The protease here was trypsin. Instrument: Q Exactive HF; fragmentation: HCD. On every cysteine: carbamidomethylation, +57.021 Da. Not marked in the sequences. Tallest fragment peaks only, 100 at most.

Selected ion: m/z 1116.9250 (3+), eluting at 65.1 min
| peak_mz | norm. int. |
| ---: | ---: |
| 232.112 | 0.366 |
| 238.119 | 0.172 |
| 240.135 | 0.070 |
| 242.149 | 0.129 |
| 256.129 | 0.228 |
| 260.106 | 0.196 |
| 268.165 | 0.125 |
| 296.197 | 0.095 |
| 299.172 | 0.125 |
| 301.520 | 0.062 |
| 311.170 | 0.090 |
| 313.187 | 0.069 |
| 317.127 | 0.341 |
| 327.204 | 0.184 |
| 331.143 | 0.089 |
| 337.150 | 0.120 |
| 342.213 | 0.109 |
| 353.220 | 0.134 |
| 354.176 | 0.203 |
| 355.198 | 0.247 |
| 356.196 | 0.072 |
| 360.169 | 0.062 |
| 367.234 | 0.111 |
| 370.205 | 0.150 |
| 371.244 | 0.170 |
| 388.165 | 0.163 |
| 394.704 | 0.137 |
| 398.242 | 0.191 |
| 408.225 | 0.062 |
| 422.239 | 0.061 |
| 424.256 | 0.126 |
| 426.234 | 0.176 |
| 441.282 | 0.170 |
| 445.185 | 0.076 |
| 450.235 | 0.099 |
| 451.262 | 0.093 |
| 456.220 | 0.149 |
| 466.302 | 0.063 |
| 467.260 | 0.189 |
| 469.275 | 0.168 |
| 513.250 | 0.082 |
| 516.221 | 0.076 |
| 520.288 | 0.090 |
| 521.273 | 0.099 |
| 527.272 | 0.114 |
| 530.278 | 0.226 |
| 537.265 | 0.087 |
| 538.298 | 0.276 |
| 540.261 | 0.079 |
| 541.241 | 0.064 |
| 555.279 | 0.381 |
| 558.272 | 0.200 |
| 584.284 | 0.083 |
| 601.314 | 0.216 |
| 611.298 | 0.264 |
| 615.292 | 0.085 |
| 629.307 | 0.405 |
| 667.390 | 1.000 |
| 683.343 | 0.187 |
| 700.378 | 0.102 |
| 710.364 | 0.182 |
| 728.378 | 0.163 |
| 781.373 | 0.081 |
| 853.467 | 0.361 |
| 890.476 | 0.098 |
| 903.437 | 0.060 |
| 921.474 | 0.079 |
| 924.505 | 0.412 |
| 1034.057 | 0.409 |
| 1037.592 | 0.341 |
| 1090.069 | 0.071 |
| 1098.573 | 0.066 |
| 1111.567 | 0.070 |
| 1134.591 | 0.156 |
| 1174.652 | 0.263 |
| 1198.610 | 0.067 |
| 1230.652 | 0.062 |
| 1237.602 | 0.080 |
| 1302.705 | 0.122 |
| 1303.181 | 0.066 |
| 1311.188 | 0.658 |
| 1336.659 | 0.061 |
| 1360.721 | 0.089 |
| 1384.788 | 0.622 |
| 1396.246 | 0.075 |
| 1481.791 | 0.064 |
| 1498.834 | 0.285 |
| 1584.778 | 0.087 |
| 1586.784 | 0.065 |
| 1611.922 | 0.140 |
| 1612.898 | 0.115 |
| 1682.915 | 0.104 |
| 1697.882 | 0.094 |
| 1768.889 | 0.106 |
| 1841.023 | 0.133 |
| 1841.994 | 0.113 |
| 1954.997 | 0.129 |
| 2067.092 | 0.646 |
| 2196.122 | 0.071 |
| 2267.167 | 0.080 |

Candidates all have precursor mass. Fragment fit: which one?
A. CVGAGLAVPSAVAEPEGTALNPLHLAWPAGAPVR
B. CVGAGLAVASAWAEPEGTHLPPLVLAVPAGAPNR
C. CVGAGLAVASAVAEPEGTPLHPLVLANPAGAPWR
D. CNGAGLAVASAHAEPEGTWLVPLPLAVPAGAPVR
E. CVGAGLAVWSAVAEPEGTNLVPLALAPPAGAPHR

Answer: A (CVGAGLAVPSAVAEPEGTALNPLHLAWPAGAPVR).

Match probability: 99%
Annotated peaks: 371.244 y(3), 667.390 y(7), 853.467 y(8), 924.505 y(9), 1037.592 y(10), 1174.652 y(11), 1384.788 y(13), 1498.834 y(14), 1611.922 y(15), 1841.023 y(18), 2067.092 y(20), 1034.057 y(20)^2, 2196.122 y(21), 1098.573 y(21)^2, 2267.167 y(22), 1311.188 y(26)^2, 1360.721 y(27)^2, 1396.246 y(28)^2, 260.106 b(2), 317.127 b(3), 388.165 b(4), 445.185 b(5), 558.272 b(6), 629.307 b(7), 728.378 b(8), 1481.791 y(14)-NH3, 1090.069 y(21)-NH3^2, 1302.705 y(26)-NH3^2, 540.261 b(6)-H2O, 611.298 b(7)-H2O, 710.364 b(8)-H2O, 232.112 a(2), 360.169 a(4), 530.278 a(6), 601.314 a(7), 700.378 a(8), 238.119 PSA-H2O internal, 242.149 AGL internal, 256.129 PSA internal, 268.165 AVP internal, 299.172 ALN internal, 313.187 AGLA internal, 355.198 AVPS internal, 426.234 PSAVA internal, 555.279 PSAVAE internal